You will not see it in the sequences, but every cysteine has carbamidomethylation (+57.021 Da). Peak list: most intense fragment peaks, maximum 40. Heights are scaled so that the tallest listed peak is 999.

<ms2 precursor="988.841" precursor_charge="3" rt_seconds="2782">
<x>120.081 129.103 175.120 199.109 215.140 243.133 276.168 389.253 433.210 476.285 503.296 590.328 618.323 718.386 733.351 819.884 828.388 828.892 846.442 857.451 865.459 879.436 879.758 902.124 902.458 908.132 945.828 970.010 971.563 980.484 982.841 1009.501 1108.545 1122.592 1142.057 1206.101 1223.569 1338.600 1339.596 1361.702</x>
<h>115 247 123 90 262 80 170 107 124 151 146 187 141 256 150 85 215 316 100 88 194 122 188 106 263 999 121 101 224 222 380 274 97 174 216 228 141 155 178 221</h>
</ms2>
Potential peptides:
1. ELPTLKDNDFINEGQKIYIDDNNKK (99%)
PTMs: none; Elemental formula: C130H206N34O45; Calculated mass: 2963.4876 Da; Matched intensity: 56%; Taxon: Homo sapiens; Neutral mass: 2963.501 Da; Stretches of unproven order: P3-L5, D7-D9, F10-E13, G14-K16, N23-K25
Fragment matches:
389.253	y3
503.296	y4
618.323	y5
733.351	y6
846.442	y7
1009.501	y8
1122.592	y9
718.386	y12(2+)
970.010	y16(2+)
1142.057	y19(2+)
1206.101	y20(2+)
1361.702	y23(2+)
908.132	y23(3+)
945.828	y24(3+)
243.133	b2
129.103	y1-H2O
215.140	a2
982.841	prec-H2O(3+)
120.081	immonium F

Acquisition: This one is from Homo sapiens. The proteins were cleaved with trypsin. The method of fragmentation was HCD.